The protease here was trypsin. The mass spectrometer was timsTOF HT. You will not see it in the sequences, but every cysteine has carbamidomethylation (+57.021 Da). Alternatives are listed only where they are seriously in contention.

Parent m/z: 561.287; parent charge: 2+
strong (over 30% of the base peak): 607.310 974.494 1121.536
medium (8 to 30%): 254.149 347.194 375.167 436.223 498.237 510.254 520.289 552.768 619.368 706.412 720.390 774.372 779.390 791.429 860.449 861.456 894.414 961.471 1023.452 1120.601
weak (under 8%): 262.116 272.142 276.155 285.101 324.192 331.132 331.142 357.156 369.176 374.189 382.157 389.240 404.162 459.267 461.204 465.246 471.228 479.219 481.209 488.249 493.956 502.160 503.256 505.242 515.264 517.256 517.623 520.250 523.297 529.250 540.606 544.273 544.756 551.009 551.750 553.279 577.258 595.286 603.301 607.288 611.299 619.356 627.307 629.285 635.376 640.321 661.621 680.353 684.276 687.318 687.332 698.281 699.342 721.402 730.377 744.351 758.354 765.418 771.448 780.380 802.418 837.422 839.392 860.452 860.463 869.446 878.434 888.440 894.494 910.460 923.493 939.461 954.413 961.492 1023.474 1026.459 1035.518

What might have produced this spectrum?
FNS(-h2o)ALPYAEK, probability 90%

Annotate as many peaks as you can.
276.155 = y2, 347.194 = y3, 510.254 = y4, 607.310 = y5, 720.390 = y6, 791.429 = y7, 860.452 = y8, 974.494 = y9, 262.116 = b2, 331.142 = b3, 515.264 = b5, 498.237 = b5-NH3, 595.286 = b6-NH3, 758.354 = b7-NH3, 552.768 = parent-NH3 2+, 254.149 = internal S(-h2o)AL, 461.204 = internal PYAE

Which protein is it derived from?
Uncharacterized protein (D1632_11715, A0A3M7L8K2), residues 290 to 299; it is shared, with other genes numbering 1.

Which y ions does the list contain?
y2, y3, y4, y5, y6, y7, y8 and y9.

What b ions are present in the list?
b2, b3 and b5.

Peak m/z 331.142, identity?
Identity of m/z 331.142: b3 - the first 3 residues (FNS), charge 1+.